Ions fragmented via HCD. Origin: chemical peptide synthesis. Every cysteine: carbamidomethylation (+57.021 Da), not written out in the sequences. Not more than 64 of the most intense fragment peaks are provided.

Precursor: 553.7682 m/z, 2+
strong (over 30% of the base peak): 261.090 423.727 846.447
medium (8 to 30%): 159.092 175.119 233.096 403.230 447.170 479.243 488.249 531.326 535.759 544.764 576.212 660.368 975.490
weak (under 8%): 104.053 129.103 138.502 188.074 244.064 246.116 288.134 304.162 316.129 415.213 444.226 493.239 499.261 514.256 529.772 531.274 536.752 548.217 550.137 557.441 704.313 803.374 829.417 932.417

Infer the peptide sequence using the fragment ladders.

At charge 2+, a precursor m/z of 553.7682 gives a neutral mass of 1105.522 Da.

y series, reading in from the C-terminus, initial value water plus a proton (19.018):
y1 175.119: +156.101 = R
y2 304.162: +129.043 = E
y3 403.230: +99.068 = V
y4 531.326: +128.096 = K
y5 660.368: +129.042 = E
y6 846.447: +186.079 = W
y7 975.490: +129.043 = E
The last y ion falls 131.04 short of MH+, which corresponds to M

b series from the N-terminal end, starting value H+ (1.007):
b2 261.090: +260.083 = maybe E + M; order not shown
b3 447.170: +186.080 = W
b4 576.212: +129.042 = E
b5 704.313: +128.101 = K
b6 803.374: +99.061 = V
b7 932.417: +129.043 = E
What is left from the last b ion to MH+ less water: 156.10 = R

The matched peptide is MEWEKVER, calculated mass 1105.523 Da.

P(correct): 99%
Interpreted peaks: y1 175.119, y2 304.162, y3 403.230, y4 531.326, y5 660.368, y6 846.447, y6++ 423.727, y7 975.490, y7++ 488.249, b2 261.090, b3 447.170, b4 576.212, b5 704.313, b6 803.374, b7 932.417, y6-NH3 829.417, y6-NH3++ 415.213, y7-H2O++ 479.243, a2 233.096, a4 548.217, prec-H2O++ 544.764, internal EW-CO 288.134, internal EW 316.129, internal WEK 444.226, immonium M 104.053, immonium W 159.092